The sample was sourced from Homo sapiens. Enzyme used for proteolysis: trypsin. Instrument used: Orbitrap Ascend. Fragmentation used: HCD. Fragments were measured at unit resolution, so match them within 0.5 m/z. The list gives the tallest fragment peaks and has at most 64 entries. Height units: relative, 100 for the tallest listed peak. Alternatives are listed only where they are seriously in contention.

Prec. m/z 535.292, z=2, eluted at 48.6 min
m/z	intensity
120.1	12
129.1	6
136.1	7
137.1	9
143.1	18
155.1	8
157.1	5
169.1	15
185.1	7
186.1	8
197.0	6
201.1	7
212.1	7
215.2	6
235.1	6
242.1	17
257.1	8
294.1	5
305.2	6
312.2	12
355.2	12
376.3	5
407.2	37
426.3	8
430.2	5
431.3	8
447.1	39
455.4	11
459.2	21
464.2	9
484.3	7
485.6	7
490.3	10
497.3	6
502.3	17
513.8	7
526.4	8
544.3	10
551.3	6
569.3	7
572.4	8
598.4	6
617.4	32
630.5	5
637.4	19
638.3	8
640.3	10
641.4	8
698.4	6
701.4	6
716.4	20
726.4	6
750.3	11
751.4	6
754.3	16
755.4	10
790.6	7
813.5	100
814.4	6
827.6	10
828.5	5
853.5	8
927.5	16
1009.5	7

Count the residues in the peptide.
Residues: 10.

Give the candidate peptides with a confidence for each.
1) AANPVDFLSK[+8.0142]: confident, 99%

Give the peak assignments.
120.1 -> immonium F | 137.1 -> y1-H2O | 143.1 -> b2 | 155.1 -> y1 | 242.1 -> y2 | 257.1 -> b3 | 355.2 -> y3 | 407.2 -> y7 2+ | 455.4 -> y8-H2O 2+ | 464.2 -> y8 2+ | 484.3 -> y4-H2O | 502.3 -> y4 | 526.4 -> precursor-H2O 2+ | 551.3 -> b6-NH3 | 617.4 -> y5 | 716.4 -> y6 | 813.5 -> y7 | 814.4 -> y7 isotope | 927.5 -> y8

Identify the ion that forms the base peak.
m/z 813.5 is labelled y7, which refers to the last 7 residues (PVDFLSK), charge 1+.

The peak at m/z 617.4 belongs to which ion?
For m/z 617.4, the assignment is y5: the last 5 residues (DFLSK), charge 1+.

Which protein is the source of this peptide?
pre-rRNA 2'-O-ribose RNA methyltransferase FTSJ3 (FTSJ3, Q8IY81), residues 260 to 269.

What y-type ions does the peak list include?
y1, y2, y3, y4, y5, y6, y7 and y8.